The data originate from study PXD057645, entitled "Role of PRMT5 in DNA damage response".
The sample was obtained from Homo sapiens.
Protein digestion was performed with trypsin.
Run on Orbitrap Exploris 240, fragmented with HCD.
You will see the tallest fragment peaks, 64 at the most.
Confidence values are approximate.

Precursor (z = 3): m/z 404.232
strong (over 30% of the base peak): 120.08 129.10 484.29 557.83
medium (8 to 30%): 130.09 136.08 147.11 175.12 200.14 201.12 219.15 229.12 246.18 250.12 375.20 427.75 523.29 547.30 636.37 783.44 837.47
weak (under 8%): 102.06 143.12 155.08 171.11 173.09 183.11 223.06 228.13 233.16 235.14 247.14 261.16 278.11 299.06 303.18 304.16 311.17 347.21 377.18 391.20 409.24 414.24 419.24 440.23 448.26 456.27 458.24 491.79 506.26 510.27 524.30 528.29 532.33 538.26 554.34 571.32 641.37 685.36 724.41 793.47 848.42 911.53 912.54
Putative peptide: VEAKFINYVK, near certain, 99%
PTMs: none
Elemental formula: C58H91N13O15
Monoisotopic mass: 1209.6758 Da
Intensity explained: 52%
Bonds covered: 8 of 9
Protein match: Nucleophosmin (NPM1, P06748)
Precursor neutral mass: 1209.674 Da
Order taken from the database: V1-E2
Labelled peaks: 102.06 (immonium E); 120.08 (immonium F); 129.10 (y(1)-H2O+); 130.09 (y(1)-NH3+); 136.08 (immonium Y); 147.11 (y(1)+); 201.12 (a(2)+); 229.12 (b(2)+); 246.18 (y(2)+); 347.21 (internal AKF); 375.20 (internal FIN); 377.18 (internal NYV); 391.20 (internal INY); 409.24 (y(3)+); 456.27 (y(7)++); 491.79 (y(8)++); 506.26 (y(4)-NH3+); 523.29 (y(4)+); 538.26 (internal FINY); 547.30 (y(9)-H2O++); 636.37 (y(5)+); 783.44 (y(6)+); 911.53 (y(7)+)